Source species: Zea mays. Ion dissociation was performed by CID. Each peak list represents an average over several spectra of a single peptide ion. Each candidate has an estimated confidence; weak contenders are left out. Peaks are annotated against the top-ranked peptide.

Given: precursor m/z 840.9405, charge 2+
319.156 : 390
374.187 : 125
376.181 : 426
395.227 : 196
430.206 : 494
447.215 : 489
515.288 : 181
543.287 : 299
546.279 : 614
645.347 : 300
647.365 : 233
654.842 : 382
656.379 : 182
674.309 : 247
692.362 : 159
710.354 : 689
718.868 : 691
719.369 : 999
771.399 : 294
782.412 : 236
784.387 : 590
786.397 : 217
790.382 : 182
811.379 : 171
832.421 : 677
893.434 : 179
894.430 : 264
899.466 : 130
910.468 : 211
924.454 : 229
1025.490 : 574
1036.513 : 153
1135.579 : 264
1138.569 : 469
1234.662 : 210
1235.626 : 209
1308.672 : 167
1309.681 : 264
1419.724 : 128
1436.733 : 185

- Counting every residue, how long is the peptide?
  Residue count: 16.

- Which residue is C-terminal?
  K, lysine.

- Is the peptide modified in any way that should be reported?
  Yes, the following: deamidation on N14.

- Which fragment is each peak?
  y3 at 319.16, y4 at 376.18, b4 at 430.21, y5 at 447.22, a5 at 515.29, b5 at 543.29, y6 at 546.28, y7 at 645.35, y13 2+ at 654.84, b6 at 656.38, y14-NH3 2+ at 710.35, y14 2+ at 718.87, y14 2+ M+1 at 719.37, b7 at 771.40, y8 at 782.41, y15 2+ at 784.39, parent-NH3 2+ at 832.42, y9-NH3 at 893.43, b8 at 899.47, y9 at 910.47, y10 at 1025.49, b9 at 1036.51, b10 at 1135.58, y11 at 1138.57, b11 at 1234.66, y13 at 1308.67, y13 M+1 at 1309.68, y14-NH3 at 1419.72, y14 at 1436.73

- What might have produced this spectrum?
  IMQGLLDQHVVAGN[+0.9840]GK
Probability correct: 0.99

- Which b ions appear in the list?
  b4, b5, b6, b7, b8, b9, b10 and b11.

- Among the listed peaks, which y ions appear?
  y3, y4, y5, y6, y7, y8, y9, y10, y11, y13, y14 and y15.